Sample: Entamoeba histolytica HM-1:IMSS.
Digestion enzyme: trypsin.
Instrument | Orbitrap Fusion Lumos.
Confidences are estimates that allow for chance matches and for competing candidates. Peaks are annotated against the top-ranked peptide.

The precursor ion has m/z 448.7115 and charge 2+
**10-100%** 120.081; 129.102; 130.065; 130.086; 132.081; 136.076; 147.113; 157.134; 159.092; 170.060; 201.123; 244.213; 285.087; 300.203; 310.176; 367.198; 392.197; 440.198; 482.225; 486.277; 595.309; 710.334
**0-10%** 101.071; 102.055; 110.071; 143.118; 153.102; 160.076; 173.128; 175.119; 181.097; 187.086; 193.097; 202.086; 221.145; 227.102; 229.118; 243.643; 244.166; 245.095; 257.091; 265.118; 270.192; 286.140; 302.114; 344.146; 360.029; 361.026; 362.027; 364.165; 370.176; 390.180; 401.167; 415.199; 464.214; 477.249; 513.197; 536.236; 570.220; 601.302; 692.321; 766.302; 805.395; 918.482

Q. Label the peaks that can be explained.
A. 147.113 y1+, 310.176 y2+, 367.198 y3+, 482.225 y4+, 595.309 y5+, 710.334 y6+, 302.114 b2+, 415.199 b3+, 129.102 y1-H2O+, 130.086 y1-NH3+, 464.214 y4-H2O+, 692.321 y6-H2O+, 440.198 parent-NH3++, 201.123 int. DI-CO, 229.118 int. DI, 286.140 int. IDG, 344.146 int. DID, 401.167 int. DIDG, 136.076 imm Y, 159.092 imm W

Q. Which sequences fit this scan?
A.
  WDIDGYK (0.99)

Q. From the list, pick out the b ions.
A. b2 and b3.

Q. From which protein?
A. Gelsolin repeat protein, putative (EHI_009570, C4LZ32), residues 619 to 625.